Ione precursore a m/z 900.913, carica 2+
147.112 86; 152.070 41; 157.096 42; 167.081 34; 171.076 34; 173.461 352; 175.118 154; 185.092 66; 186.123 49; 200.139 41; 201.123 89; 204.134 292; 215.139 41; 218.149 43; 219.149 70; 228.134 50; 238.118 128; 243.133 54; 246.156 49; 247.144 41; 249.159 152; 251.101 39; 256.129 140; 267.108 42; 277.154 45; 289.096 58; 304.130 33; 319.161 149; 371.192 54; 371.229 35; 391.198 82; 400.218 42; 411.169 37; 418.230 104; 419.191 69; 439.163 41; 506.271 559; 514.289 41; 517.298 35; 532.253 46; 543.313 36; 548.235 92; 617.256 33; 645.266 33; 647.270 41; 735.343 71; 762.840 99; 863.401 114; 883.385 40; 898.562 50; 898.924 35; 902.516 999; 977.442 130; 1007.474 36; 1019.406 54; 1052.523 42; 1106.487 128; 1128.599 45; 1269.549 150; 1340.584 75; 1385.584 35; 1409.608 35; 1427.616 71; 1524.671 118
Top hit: YLPSAYENGANDPYAR (prob. 0.99)
Theoretical neutral mass: 1799.8115 Da
Intensity explained: 39%
Cleavages seen: 11 of 15
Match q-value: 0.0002
Order not shown by the fragments: Y1-L2, G9-A10, N11-D12, P13-Y14
Labelled peaks: y1+ (175.12) | internal-PSA-H2O (238.12) | y2+ (246.16) | a2+ (249.16) | internal-PSA (256.13) | b2+ (277.15) | internal-PSAY (419.19) | y4+ (506.27) | internal-PSAYE (548.24) | y6+ (735.34) | y14++ (762.84) | y8+ (863.40) | y9+ (977.44) | y10+ (1106.49) | y11+ (1269.55) | y12+ (1340.58) | y13-H2O+ (1409.61) | y13+ (1427.62) | y14+ (1524.67)

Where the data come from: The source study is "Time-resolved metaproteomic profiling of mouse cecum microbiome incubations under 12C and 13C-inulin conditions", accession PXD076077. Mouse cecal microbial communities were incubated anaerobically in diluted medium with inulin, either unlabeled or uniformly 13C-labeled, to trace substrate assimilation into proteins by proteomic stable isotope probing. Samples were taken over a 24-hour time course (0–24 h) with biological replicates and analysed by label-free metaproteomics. Enzymatic digestion was performed using trypsin. Recorded with HCD fragmentation (instrument: Orbitrap Fusion).